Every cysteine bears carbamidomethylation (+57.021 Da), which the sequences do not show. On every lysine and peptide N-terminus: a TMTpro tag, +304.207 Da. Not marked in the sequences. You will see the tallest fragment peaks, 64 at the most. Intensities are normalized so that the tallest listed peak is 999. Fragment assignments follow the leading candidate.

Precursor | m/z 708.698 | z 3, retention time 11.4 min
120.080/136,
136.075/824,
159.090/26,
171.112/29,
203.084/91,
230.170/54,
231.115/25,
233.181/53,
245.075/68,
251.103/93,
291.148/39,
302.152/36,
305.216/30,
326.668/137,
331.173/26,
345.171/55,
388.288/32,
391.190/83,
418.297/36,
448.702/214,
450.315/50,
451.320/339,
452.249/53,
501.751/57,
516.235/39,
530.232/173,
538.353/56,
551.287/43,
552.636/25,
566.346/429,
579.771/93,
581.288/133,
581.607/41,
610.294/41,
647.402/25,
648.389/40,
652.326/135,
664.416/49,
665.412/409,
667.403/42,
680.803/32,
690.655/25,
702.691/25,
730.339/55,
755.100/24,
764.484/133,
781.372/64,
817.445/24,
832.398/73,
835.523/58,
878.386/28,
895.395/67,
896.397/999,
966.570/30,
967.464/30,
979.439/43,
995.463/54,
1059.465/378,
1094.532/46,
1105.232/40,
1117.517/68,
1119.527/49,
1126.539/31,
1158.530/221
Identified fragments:
896.397,b5
136.075,immonium Y
566.346,y2
665.412,y3
1059.465,b6
451.320,y1
1158.530,b7
652.326,b3
764.484,y4
581.288,b2
203.084,int MA
832.398,b5-64
245.075,int ED
781.372,b4
835.523,y5
995.463,b6-64
452.249,b1
1094.532,b7-64
648.389,y3-17
302.152,int VMA
305.216,cleaved tag
966.570,y6
171.112,int AV
878.386,b5-18
231.115,int VM
647.402,y3-18
702.691,precursor-18(3+)
What it could be:
1) M(+15.99)EAEDYVMAVVDK (99%)
Modified residues: oxidation on M1; Chemical formula: C80[13C]14H152N16[15N]4O30S2; Cleavages seen: 12 of 12; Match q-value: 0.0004; Organism: Homo sapiens; Precursor neutral mass: 2123.072 Da; Stretches of unproven order: none

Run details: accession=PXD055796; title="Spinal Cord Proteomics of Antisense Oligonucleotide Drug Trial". Species sampled: Homo sapiens. The sample: run type: fraction series; material: spinal cord tissue; extract: high-pH reversed-phase peptide fraction; fraction: 58. The digestion used trypsin. Fragmentation: HCD; instrument: Orbitrap Astral.